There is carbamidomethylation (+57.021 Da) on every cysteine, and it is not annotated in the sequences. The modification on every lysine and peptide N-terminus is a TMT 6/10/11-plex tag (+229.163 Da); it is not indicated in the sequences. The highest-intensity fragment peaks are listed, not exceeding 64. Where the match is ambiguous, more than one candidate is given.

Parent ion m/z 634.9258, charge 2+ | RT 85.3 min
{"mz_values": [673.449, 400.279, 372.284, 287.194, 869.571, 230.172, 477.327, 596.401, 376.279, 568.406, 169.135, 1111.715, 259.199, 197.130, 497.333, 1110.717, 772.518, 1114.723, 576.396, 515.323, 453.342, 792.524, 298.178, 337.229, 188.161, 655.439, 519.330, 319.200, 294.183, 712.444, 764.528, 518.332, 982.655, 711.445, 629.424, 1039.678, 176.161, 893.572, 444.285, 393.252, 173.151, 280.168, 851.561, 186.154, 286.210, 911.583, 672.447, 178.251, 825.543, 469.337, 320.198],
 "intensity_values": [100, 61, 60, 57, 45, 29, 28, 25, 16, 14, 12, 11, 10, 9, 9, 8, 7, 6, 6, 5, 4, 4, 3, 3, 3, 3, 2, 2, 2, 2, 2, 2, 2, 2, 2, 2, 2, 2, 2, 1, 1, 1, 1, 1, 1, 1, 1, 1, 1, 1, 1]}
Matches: {"GIPVPVTK": 0.99}
Modifications: only the fixed ones | Error: +7.9 ppm | Matched intensity: 89% | Bonds covered: 7 of 7 | Species: Desulfitobacterium hafniense | Observed mass: 1267.837 Da | Order not fixed by the main ion series: none
Peak assignments: y4 (673.45) | b2 (400.28) | a2 (372.28) | b1 (287.19) | y6 (869.57) | whole tag (230.17) | y2 (477.33) | b4 (596.40) | y1 (376.28) | a4 (568.41) | int(PV-CO) (169.14) | a1 (259.20) | int(PV) (197.13) | b3 (497.33) | y5 (772.52) | y3 (576.40) | b6 (792.52) | int(PVT) (298.18) | y4^2 (337.23) | y4-H2O (655.44) | int(PVP) (294.18) | a6 (764.53) | y7 (982.66) | b7 (893.57) | int(PVPV) (393.25) | int(PVT-H2O) (280.17) | y6-H2O (851.56) | a3 (469.34)

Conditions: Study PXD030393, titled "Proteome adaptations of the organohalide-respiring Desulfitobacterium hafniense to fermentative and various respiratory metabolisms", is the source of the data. Source species: Desulfitobacterium hafniense DCB-2. Cell pellets sonicated, SDS-solubilised, FASP digestion with Lys-C/trypsin, TMT10plex labelling, pooled, OFF-Gel fractionation into 12 fractions; nano RP C18 LC on Orbitrap Fusion Lumos, top-speed DDA with HCD. Conditions of this sample: strain: DCB-2; material: cells; extract: OFF-Gel peptide fraction; fraction: 12. Proteins were proteolysed with trypsin. The instrument in this experiment was Orbitrap Fusion Lumos; ions were fragmented by HCD.